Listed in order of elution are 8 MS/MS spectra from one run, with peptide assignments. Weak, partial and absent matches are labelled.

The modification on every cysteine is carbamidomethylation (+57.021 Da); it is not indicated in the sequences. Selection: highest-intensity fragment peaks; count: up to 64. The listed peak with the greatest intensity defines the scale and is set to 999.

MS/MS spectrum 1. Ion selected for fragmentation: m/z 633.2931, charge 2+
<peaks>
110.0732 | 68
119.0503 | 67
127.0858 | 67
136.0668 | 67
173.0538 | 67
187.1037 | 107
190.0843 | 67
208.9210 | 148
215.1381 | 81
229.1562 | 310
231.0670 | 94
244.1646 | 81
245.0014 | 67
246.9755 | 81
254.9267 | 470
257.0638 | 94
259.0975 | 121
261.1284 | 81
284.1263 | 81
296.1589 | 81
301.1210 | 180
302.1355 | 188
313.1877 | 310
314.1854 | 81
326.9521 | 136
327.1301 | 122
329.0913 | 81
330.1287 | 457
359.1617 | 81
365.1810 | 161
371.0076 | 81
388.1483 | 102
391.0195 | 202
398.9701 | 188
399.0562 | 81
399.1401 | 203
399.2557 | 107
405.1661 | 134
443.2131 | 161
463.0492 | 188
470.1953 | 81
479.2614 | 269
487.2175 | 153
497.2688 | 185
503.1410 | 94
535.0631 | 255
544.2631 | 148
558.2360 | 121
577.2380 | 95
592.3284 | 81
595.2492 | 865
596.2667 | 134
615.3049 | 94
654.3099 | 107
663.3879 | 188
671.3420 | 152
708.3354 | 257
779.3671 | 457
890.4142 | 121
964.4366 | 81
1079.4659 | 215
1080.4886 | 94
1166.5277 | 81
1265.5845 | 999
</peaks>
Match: VSDGQALPSS(ph)PK - 98%
Matched intensity: 43%
Observed mass: 1264.572 Da
Assigned peaks: 244.1646 -> y_2+; 284.1263 -> b_3-H2O+; 302.1355 -> b_3+; 313.1877 -> y_3-H3PO4+; 359.1617 -> b_4+; 388.1483 -> internal-SDGQ; 470.1953 -> b_5-NH3+; 487.2175 -> b_5+; 497.2688 -> y_5-H3PO4+; 577.2380 -> y_5-H2O+; 595.2492 -> y_5+; 654.3099 -> b_7-NH3+; 671.3420 -> b_7+; 708.3354 -> y_6+; 779.3671 -> y_7+; 890.4142 -> y_8-NH3+; 964.4366 -> y_9+; 1079.4659 -> y_10+; 1166.5277 -> y_11+; 1265.5845 -> precursor+

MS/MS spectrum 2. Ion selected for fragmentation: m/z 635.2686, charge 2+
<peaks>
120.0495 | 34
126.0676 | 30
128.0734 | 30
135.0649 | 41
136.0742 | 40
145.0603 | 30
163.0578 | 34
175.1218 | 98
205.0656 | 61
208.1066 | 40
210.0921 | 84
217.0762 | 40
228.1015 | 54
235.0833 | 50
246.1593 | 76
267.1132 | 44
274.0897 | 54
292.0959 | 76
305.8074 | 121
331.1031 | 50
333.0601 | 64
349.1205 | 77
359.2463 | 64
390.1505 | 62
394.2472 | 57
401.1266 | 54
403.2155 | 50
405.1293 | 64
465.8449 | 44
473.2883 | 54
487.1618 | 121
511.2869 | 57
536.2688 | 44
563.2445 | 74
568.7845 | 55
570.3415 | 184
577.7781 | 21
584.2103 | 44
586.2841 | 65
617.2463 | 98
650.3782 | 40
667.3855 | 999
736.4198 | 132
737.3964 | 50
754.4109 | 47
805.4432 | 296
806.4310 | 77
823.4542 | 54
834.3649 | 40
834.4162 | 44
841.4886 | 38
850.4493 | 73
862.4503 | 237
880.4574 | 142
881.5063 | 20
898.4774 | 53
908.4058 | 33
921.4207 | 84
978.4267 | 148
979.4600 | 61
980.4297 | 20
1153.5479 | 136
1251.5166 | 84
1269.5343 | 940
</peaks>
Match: GSM(ox)GSS(ph)PPNLAR - 70%; else GSM(ox)GS(ph)SPPNLAR - 30%
Observed mass: 1268.523 Da
Assigned peaks, assuming the first: 145.0603 -> b_2+; 175.1218 -> y_1+; 228.1015 -> b_3-CH4SO+; 246.1593 -> y_2+; 274.0897 -> b_3-H2O+; 292.0959 -> b_3+; 331.1031 -> b_4-H2O+; 349.1205 -> b_4+; 359.2463 -> y_3+; 473.2883 -> y_4+; 563.2445 -> y_10++; 570.3415 -> y_5+; 586.2841 -> precursor-H3PO4++; 650.3782 -> y_6-NH3+; 667.3855 -> y_6+; 736.4198 -> y_7-H3PO4+; 823.4542 -> y_8-H3PO4+; 880.4574 -> y_9-H3PO4+; 921.4207 -> y_8+; 978.4267 -> y_9+; 1269.5343 -> precursor+

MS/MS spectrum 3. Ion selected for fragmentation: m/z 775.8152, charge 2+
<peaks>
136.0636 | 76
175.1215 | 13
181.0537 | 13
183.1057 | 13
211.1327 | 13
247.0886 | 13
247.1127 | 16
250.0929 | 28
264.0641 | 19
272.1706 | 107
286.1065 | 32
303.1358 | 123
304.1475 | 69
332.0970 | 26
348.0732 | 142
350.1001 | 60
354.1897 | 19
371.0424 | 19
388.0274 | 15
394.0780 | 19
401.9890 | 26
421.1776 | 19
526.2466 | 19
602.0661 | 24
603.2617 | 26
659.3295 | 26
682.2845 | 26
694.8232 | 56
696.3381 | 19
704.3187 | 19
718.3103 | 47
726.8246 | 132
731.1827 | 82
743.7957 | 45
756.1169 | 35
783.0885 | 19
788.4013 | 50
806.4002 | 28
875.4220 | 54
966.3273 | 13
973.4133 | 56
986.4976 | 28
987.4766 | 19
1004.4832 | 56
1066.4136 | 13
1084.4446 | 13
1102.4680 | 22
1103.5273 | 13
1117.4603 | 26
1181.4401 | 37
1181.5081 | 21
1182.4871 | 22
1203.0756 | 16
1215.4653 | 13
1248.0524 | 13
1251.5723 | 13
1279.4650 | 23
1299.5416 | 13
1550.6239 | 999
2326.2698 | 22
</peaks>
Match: DSM(ox)VESGFKDS(ph)PR - 99%
Matched intensity: 57%
Observed mass: 1549.616 Da
Assigned peaks: 175.1215 -> y_1+; 272.1706 -> y_2+; 286.1065 -> b_3-CH4SO+; 332.0970 -> b_3-H2O+; 350.1001 -> b_3+; 682.2845 -> y_5+; 718.3103 -> y_12++; 726.8246 -> precursor-H3PO4++; 788.4013 -> y_7-H3PO4+; 875.4220 -> y_8-H3PO4+; 973.4133 -> y_8+; 1004.4832 -> y_9-H3PO4+; 1084.4446 -> y_9-H2O+; 1102.4680 -> y_9+; 1103.5273 -> y_10-H3PO4+; 1215.4653 -> b_11-CH4SO+; 1279.4650 -> b_11+; 1550.6239 -> precursor+

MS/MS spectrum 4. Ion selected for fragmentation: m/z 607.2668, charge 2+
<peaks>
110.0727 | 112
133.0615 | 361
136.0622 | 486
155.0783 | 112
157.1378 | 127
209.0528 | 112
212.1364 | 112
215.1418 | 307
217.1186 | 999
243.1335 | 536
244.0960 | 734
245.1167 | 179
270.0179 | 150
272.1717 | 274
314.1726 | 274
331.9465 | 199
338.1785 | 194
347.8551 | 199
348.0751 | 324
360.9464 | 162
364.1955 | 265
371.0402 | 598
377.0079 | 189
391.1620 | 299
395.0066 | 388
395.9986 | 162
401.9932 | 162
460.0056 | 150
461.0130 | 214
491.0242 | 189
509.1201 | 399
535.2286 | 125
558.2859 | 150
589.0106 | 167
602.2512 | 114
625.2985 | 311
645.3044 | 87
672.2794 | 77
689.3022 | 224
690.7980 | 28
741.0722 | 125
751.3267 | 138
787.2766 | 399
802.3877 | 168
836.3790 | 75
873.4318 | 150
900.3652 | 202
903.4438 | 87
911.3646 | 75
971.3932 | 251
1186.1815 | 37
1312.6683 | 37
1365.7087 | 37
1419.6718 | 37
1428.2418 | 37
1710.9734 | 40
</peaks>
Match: LEALSNS(ph)M(ox)PR - 50%; else LEALS(ph)NSM(ox)PR - 40%
Observed mass: 1212.519 Da
Assigned peaks, assuming the first: 215.1418 -> a_2+; 243.1335 -> b_2+; 272.1717 -> y_2+; 314.1726 -> b_3+; 558.2859 -> precursor-H3PO4++; 689.3022 -> y_6-H3PO4+; 787.2766 -> y_6+; 802.3877 -> y_7-H3PO4+; 873.4318 -> y_8-H3PO4+; 900.3652 -> y_7+; 971.3932 -> y_8+

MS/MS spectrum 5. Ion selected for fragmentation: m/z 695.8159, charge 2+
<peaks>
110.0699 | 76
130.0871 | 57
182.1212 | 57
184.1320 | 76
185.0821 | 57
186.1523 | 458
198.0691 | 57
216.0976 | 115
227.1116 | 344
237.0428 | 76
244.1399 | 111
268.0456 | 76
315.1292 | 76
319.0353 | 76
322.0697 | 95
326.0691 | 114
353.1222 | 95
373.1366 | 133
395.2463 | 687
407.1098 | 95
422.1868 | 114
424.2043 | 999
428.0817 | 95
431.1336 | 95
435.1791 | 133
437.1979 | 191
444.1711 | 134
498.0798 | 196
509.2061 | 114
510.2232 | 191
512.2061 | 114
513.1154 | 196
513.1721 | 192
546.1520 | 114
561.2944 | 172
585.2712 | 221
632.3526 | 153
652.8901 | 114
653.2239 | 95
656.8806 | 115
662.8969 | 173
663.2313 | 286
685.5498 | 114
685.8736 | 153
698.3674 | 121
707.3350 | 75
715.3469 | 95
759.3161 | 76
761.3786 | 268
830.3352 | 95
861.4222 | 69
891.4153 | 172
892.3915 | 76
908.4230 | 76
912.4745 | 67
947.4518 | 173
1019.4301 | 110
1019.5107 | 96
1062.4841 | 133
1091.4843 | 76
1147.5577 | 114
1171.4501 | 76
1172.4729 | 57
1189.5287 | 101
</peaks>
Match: NEEAWEAGNGVSK - 90%
Matched intensity: 13%
Observed mass: 1389.617 Da
Assigned peaks: 130.0871 -> y_1-NH3+; 216.0976 -> a_2+; 373.1366 -> b_3+; 444.1711 -> b_4+; 561.2944 -> y_6+; 761.3786 -> y_8+; 830.3352 -> b_7+; 947.4518 -> y_9+; 1147.5577 -> y_11+

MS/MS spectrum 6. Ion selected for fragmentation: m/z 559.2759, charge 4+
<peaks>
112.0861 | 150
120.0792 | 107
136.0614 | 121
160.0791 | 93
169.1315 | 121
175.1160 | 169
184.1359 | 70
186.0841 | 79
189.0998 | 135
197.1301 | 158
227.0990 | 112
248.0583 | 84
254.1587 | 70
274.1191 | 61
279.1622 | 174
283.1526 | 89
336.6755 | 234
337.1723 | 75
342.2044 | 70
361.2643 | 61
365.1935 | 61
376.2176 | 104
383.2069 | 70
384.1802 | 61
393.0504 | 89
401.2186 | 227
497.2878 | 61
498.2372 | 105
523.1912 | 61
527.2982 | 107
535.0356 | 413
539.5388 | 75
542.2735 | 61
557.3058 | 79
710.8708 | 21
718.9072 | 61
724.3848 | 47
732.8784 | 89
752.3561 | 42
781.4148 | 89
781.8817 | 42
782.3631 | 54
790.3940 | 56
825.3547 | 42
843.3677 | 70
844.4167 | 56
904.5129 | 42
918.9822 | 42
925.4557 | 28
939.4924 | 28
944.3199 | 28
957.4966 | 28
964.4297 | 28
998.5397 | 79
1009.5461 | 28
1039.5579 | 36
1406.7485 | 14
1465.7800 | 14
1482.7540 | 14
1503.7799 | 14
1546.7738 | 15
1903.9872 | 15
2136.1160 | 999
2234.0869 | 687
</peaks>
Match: S(ph)FGQRPVIGGRPTEDRPER - 75%; else SFGQRPVIGGRPT(ph)EDRPER - 10%
Observed mass: 2233.074 Da
Assigned peaks, assuming the first: 112.0861 -> Imm-R-NH3; 120.0792 -> Imm-F; 175.1160 -> y_1+; 274.1191 -> b_3-H3PO4+; 279.1622 -> y_4++; 336.6755 -> y_5++; 383.2069 -> y_3-H2O+; 384.1802 -> y_3-NH3+; 401.2186 -> y_3+; 557.3058 -> y_4+; 732.8784 -> b_14-H3PO4++; 781.4148 -> y_14-NH3++; 781.8817 -> b_14++; 790.3940 -> b_15-H3PO4++; 2234.0869 -> precursor+

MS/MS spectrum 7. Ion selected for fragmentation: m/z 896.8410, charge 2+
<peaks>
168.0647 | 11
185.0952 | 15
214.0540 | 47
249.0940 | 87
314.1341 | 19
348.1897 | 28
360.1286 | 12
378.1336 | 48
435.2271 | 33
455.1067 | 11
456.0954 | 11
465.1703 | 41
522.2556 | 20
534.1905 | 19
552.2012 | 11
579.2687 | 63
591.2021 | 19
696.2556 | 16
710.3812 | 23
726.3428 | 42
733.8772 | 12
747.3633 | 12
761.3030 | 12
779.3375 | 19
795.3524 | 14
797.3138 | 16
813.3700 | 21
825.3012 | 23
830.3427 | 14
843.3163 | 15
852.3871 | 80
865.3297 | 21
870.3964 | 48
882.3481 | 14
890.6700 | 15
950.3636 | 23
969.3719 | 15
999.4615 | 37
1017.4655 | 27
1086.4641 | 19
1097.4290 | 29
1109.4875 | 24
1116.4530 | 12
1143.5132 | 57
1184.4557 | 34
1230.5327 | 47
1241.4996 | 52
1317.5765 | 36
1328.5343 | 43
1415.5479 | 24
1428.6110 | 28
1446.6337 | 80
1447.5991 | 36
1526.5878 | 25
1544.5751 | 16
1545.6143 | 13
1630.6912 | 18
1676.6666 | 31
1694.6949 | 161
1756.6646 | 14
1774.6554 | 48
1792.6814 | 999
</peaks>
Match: TM(ox)ESSGSFGS(ph)FGSSGGSK - 90%; else TM(ox)ESSGS(ph)FGSFGSSGGSK - 5%
Matched intensity: 75%
Observed mass: 1791.667 Da
Assigned peaks, assuming the first: 249.0940 -> b_2+; 314.1341 -> b_3-CH4SO+; 348.1897 -> y_4+; 360.1286 -> b_3-H2O+; 378.1336 -> b_3+; 435.2271 -> y_5+; 465.1703 -> b_4+; 522.2556 -> y_6+; 534.1905 -> b_5-H2O+; 552.2012 -> b_5+; 579.2687 -> y_7+; 591.2021 -> b_6-H2O+; 696.2556 -> b_7+; 726.3428 -> y_8+; 795.3524 -> y_9-H3PO4+; 797.3138 -> y_17-H3PO4++; 825.3012 -> b_8-H2O+; 843.3163 -> b_8+; 852.3871 -> y_10-H3PO4+; 950.3636 -> y_10+; 969.3719 -> b_10-H3PO4+; 999.4615 -> y_11-H3PO4+; 1086.4641 -> y_12-H3PO4+; 1097.4290 -> y_11+; 1143.5132 -> y_13-H3PO4+; 1184.4557 -> y_12+; 1230.5327 -> y_14-H3PO4+; 1241.4996 -> y_13+; 1317.5765 -> y_15-H3PO4+; 1328.5343 -> y_14+; 1415.5479 -> y_15+; 1446.6337 -> y_16-H3PO4+; 1526.5878 -> y_16-H2O+; 1544.5751 -> y_16+; 1792.6814 -> precursor+

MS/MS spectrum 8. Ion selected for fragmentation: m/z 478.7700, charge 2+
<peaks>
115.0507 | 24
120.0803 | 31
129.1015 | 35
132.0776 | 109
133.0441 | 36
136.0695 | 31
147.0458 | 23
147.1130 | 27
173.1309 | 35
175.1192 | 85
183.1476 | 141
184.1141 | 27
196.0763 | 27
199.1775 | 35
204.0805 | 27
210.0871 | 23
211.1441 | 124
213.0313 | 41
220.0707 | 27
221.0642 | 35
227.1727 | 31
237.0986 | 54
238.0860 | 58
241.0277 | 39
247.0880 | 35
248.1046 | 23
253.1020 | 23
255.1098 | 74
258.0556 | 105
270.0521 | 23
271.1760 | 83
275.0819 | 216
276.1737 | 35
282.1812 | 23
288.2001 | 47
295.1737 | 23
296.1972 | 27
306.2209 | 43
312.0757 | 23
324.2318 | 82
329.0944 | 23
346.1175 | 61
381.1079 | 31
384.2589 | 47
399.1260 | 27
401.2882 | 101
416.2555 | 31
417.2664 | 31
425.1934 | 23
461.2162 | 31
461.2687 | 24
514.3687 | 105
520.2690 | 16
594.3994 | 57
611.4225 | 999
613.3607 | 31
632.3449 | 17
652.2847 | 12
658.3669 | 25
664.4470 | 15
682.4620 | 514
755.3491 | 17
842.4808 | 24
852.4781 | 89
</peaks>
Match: NCAPIILR - 99%
Matched intensity: 66%
Observed mass: 955.525 Da
Assigned peaks: 133.0441 -> Imm-C(cam); 175.1192 -> y_1+; 183.1476 -> internal-PI-CO; 211.1441 -> internal-PI; 247.0880 -> a_2+; 258.0556 -> b_2-NH3+; 271.1760 -> y_2-NH3+; 275.0819 -> b_2+; 282.1812 -> internal-API; 288.2001 -> y_2+; 306.2209 -> y_5++; 329.0944 -> b_3-NH3+; 346.1175 -> b_3+; 384.2589 -> y_3-NH3+; 401.2882 -> y_3+; 514.3687 -> y_4+; 594.3994 -> y_5-NH3+; 611.4225 -> y_5+; 682.4620 -> y_6+; 842.4808 -> y_7+

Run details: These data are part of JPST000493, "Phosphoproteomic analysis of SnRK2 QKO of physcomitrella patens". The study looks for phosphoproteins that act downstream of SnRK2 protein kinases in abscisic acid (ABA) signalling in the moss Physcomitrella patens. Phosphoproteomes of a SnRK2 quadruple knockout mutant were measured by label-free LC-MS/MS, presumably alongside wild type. Phosphopeptide analysis by LC-MS/MS on a TripleTOF 5600; identification with Mascot and label-free quantification with Skyline. Experimental condition: organism: Physcomitrella patens. Peptides were produced with trypsin as the protease. The experiment used TripleTOF 5600 as its mass spectrometer.